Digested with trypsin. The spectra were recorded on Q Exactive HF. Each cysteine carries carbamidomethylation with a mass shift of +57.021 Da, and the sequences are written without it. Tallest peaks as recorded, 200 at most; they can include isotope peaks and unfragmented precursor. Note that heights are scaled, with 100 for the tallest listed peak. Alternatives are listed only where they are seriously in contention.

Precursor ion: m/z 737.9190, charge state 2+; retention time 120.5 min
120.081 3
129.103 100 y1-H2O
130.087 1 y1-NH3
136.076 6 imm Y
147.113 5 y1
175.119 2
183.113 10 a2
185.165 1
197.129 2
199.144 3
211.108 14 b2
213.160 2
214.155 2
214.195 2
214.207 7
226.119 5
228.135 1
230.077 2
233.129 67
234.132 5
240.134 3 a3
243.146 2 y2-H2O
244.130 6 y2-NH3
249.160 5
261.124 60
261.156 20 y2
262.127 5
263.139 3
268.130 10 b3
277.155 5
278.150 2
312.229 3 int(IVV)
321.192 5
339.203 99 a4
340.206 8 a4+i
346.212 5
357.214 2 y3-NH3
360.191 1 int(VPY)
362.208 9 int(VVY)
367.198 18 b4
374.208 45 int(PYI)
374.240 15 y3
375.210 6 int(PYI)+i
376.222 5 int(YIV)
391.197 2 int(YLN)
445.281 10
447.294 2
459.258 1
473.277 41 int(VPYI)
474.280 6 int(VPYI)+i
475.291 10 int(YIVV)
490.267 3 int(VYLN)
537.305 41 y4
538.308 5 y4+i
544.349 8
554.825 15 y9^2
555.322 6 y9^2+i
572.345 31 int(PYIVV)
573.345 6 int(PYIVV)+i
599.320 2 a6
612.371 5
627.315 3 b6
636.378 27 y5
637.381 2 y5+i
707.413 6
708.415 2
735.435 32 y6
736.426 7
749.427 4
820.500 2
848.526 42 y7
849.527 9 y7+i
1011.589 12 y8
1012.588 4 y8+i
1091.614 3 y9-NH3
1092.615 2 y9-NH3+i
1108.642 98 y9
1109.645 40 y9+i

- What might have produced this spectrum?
  [Gln->pyro-Glu]-QVGVPYIVVYLNK - 0.99

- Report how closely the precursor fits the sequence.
  The computed m/z is 737.9189; the error is therefore +0.2 ppm.